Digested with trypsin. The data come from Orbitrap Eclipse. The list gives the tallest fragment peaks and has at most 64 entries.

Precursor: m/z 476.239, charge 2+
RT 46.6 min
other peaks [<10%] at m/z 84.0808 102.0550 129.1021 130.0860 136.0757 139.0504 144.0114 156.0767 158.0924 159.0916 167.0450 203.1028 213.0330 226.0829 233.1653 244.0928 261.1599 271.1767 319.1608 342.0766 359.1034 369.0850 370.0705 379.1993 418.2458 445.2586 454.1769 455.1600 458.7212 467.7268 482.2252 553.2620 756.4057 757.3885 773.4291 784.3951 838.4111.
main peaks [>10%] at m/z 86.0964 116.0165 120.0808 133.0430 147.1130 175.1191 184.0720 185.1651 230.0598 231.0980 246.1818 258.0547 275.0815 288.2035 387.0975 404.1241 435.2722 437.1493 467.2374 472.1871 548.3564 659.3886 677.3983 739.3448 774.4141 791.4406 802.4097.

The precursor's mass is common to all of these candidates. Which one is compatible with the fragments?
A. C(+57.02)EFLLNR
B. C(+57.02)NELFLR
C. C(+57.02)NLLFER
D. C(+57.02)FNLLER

B, i.e. C(+57.02)NELFLR.

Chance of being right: 0.99
Fragment ions: immonium L/I (86.0964); immonium E (102.0550); immonium F (120.0808); a1+ (133.0430); y1-NH3+ (158.0924); y1+ (175.1191); int(NE-H2O) (226.0829); int(LF-CO) (233.1653); int(NE) (244.0928); b2-NH3+ (258.0547); int(LF) (261.1599); y2-NH3+ (271.1767); b2+ (275.0815); y2+ (288.2035); b3-NH3+ (387.0975); b3+ (404.1241); y3-NH3+ (418.2458); y3+ (435.2722); precursor-H2O++ (467.2374); precursor-NH3++ (467.7268); y4+ (548.3564); y5-H2O+ (659.3886); y5+ (677.3983); y6-H2O+ (773.4291); y6-NH3+ (774.4141); y6+ (791.4406)